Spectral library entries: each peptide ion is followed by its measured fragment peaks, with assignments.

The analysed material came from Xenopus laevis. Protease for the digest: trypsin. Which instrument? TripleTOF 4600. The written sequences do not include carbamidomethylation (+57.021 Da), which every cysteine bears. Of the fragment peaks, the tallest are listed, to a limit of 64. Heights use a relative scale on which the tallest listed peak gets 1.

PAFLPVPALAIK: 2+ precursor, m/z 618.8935
211.133; 0.03
219.107; 0.02
233.165; 0.05
240.126; 0.02
260.193; 0.02 <y2>
261.164; 0.02
271.144; 0.03
282.180; 0.12 <internal PAL>
288.169; 0.02 <a3>
310.194; 0.02
316.165; 0.60 <b3>
318.154; 0.02
325.228; 0.03
331.231; 0.03 <y3>
332.203; 0.02
353.219; 0.19 <internal PALA>
357.195; 0.02
358.210; 0.02
365.223; 0.03
375.221; 0.02
378.194; 0.02
379.228; 0.02
380.224; 0.02
393.198; 0.02
401.255; 0.20 <a4>
429.249; 0.15 <b4>
438.316; 0.02
444.322; 0.05 <y4>
450.282; 0.04
466.305; 0.09 <internal PALAI>
478.299; 0.07
492.246; 0.02
503.293; 0.04
521.301; 0.04
526.302; 0.02 <b5>
528.304; 0.02
549.343; 0.13 <internal PVPALA>
563.368; 0.03
565.385; 0.02
597.367; 0.04
600.879; 0.07
612.412; 0.36 <y6>
616.380; 0.04
625.374; 0.04 <b6>
634.415; 0.04
662.432; 0.09
711.480; 0.07 <y7>
715.444; 0.02
719.354; 0.03
775.488; 0.02
793.478; 0.04
808.529; 0.04 <y8>
808.539; 1.00
816.493; 0.02
873.505; 0.02
874.516; 0.04
921.620; 0.17 <y9>
977.609; 0.02
1018.585; 0.03
1036.593; 0.05
1068.698; 0.18 <y10>
1139.751; 0.08
1168.715; 0.02
1236.789; 0.13
Confidence: 0.99